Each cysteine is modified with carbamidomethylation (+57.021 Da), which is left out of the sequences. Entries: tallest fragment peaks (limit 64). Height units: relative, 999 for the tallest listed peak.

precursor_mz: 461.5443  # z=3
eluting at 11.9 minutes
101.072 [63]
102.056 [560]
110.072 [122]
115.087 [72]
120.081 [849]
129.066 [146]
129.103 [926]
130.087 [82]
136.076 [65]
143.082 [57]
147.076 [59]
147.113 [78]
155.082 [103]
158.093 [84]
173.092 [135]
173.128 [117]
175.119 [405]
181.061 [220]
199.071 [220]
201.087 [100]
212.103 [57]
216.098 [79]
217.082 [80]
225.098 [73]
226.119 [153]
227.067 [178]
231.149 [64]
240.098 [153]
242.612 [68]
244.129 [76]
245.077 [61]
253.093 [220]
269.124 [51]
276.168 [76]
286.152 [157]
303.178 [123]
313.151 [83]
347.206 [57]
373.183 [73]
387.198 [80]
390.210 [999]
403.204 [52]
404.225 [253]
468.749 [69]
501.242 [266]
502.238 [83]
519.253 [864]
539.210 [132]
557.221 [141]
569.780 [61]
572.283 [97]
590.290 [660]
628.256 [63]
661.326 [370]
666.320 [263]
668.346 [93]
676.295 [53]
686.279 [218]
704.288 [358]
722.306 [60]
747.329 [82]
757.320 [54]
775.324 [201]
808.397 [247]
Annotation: 101.072 is Imm-Q | 102.056 is a(1) | 115.087 is internal AA-CO | 120.081 is Imm-F | 143.082 is internal AA | 158.093 is y(1)-NH3 | 173.092 is internal AE-CO | 175.119 is y(1) | 201.087 is internal AE | 216.098 is internal SQ | 217.082 is a(2) | 227.067 is b(2)-H2O | 244.129 is internal DK | 245.077 is b(2) | 286.152 is y(2)-NH3 | 303.178 is y(2) | 347.206 is internal KFA | 373.183 is y(3)-NH3 | 390.210 is y(3) | 468.749 is y(8)++ | 501.242 is y(4)-H2O | 519.253 is y(4) | 557.221 is b(5)-H2O | 569.780 is y(10)++ | 572.283 is y(5)-H2O | 590.290 is y(5) | 661.326 is y(6) | 704.288 is b(6)-H2O | 722.306 is b(6) | 775.324 is b(7)-H2O | 808.397 is y(7)
Best candidate: EDSDKFAAESQR [0.99]
Monoisotopic mass: 1381.6110 Da
Precursor error: +0.1 ppm
Matched intensity: 62%
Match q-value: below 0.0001
Source protein: acetyl-CoA C-acyltransferase (MXAN_5135, Q1D234)
Taxon: Myxococcus xanthus
Observed mass: 1381.611 Da

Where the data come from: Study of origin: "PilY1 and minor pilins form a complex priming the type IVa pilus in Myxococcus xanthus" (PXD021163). Species: Myxococcus xanthus DK 1622. Conditions of this sample: strain: DK1622 derivative. The proteins underwent trypsin digestion. Spectra from Q Exactive.